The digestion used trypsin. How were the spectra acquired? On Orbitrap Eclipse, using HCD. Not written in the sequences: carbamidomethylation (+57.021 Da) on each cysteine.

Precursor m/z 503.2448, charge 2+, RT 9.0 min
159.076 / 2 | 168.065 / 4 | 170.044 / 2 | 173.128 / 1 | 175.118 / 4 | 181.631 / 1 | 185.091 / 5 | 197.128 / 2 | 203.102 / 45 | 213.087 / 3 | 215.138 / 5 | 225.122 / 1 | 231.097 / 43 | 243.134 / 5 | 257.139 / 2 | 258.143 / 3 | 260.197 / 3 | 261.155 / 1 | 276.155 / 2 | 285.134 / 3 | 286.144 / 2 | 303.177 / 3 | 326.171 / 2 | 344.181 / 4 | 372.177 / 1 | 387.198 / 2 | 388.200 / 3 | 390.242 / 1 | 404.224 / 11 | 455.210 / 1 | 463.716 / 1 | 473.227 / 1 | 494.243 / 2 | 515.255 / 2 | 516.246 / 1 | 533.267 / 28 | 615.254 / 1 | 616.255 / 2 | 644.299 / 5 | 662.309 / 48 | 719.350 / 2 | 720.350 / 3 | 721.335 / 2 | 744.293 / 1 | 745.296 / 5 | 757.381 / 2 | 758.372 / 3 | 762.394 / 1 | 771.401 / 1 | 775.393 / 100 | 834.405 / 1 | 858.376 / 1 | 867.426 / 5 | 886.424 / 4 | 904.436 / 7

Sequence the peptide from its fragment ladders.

Precursor (2+) at m/z 503.2448: neutral mass 1004.475 Da.

Here is the y series, read from the C-terminus and starting from water plus a proton (19.018):
y1 175.118: +156.100 = R
y2 303.177: +128.059 = Q
y3 404.224: +101.047 = T
y4 533.267: +129.043 = E
y5 662.309: +129.042 = E
y6 775.393: +113.084 = L/I
y7 904.436: +129.043 = E
Gap between the last y ion and the whole peptide (MH+): 101.05 = T

From the N-terminus, the b series, with one proton (1.007) as its origin:
b2 231.097: +230.090 = maybe E + T, or M + V; order not shown
b3 344.181: +113.084 = L/I
b4 473.227: +129.046 = E

Assigned peptide TELEETQR, theoretical mass 1004.477 Da. The mass differences alone cannot distinguish L from I.

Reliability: high, 99%
Labelled peaks:
y1+	175.118
a2+	203.102
b2-H2O+	213.087
int EL-CO	215.138
int EL-H2O	225.122
b2+	231.097
int EL	243.134
y2+	303.177
b3-H2O+	326.171
b3+	344.181
int ELE	372.177
y3-NH3+	387.198
y6++	388.200
y3+	404.224
b4-H2O+	455.210
b4+	473.227
precursor-H2O++	494.243
y4-H2O+	515.255
y4+	533.267
y5-H2O+	644.299
y5+	662.309
y6-H2O+	757.381
y6-NH3+	758.372
y6+	775.393
y7-H2O+	886.424
y7+	904.436